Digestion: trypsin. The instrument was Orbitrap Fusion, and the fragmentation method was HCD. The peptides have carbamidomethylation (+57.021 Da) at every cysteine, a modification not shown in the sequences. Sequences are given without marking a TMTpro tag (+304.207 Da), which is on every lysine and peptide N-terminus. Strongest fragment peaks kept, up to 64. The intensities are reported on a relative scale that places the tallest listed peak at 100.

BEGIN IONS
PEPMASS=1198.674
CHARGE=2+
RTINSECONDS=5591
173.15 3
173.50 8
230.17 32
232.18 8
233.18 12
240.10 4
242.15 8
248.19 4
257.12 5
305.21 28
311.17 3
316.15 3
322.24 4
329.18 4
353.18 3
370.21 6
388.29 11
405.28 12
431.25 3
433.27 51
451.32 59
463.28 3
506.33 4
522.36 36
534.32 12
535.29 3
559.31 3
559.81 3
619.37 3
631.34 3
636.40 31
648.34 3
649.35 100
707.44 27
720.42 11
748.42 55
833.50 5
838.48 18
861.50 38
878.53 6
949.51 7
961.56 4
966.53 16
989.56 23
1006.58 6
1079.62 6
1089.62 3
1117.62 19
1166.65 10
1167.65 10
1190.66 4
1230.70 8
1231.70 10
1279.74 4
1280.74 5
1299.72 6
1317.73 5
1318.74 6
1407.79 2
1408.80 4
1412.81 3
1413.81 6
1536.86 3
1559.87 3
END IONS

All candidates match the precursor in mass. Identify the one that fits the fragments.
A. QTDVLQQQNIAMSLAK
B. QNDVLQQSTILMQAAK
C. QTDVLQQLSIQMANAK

Which one? C, QTDVLQQLSIQMANAK. Looking at matched b and y ions, we get 11 for A, 3 for B and 19 for C.

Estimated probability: 0.99
Explained peaks:
- internal-LQ, 242.15
- internal-QQ, 257.12
- tag ion, 305.21
- internal-QLS-H2O, 311.17
- internal-TDV, 316.15
- internal-QLS, 329.18
- internal-LQQ, 370.21
- a1, 405.28
- b1, 433.27
- y1, 451.32
- a2, 506.33
- y2, 522.36
- b2, 534.32
- y3-NH3, 619.37
- b3-H2O, 631.34
- y3, 636.40
- b3, 649.35
- y4, 707.44
- a4, 720.42
- b4, 748.42
- a5, 833.50
- y5, 838.48
- b5, 861.50
- y6-NH3, 949.51
- a6, 961.56
- y6, 966.53
- b6, 989.56
- y7, 1079.62
- a7, 1089.62
- b7, 1117.62
- y8, 1166.65
- y8 13C, 1167.65
- b8, 1230.70
- b8 13C, 1231.70
- y9, 1279.74
- y9 13C, 1280.74
- b9-H2O, 1299.72
- b9, 1317.73
- b9 13C, 1318.74
- y10, 1407.79
- y10 13C, 1408.80
- b10-H2O, 1412.81